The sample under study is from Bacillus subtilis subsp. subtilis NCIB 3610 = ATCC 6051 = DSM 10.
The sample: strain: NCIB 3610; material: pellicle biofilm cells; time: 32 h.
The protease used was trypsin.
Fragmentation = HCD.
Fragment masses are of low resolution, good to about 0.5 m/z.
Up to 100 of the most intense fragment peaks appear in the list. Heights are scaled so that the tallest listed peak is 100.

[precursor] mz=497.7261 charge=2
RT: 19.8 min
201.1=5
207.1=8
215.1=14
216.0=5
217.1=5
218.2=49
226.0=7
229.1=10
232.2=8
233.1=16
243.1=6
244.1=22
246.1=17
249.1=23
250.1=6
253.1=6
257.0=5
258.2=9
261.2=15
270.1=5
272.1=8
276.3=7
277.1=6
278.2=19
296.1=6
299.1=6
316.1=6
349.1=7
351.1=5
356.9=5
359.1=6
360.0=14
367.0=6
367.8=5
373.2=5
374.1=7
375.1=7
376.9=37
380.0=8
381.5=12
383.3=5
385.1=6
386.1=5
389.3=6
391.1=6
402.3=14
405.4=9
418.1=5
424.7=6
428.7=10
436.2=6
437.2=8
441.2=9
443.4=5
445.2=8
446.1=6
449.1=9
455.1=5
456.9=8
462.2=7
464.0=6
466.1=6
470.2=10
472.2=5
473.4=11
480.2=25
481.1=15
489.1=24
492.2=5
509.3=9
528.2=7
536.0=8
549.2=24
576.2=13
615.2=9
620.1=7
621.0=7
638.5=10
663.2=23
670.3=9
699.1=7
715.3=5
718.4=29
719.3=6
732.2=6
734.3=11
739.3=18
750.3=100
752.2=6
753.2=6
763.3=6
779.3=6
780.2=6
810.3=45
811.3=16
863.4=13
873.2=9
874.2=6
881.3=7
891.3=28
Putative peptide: MENAM(ox)GLGR - 90%
PTMs: oxidation on M5
Formula: C38H67N13O14S2
Calculated monoisotopic mass: 993.4372 Da
Error: +0.5 ppm
Share of listed intensity explained: 12%
From protein: Tryptophan--tRNA ligase (trpS, P21656)
Taxon: Bacillus subtilis
Precursor neutral mass: 993.438 Da
Order taken from the database: N3-A4, G6-L7, G8-R9
Explained peaks:
* 549.2 = y5
* 233.1 = a2
* 261.2 = b2
* 402.3 = y4
* 215.1 = y2-17
* 576.2 = b5-17
* 863.4 = y8
* 734.3 = y7
* 232.2 = y2
* 763.3 = b7
* 243.1 = b2-18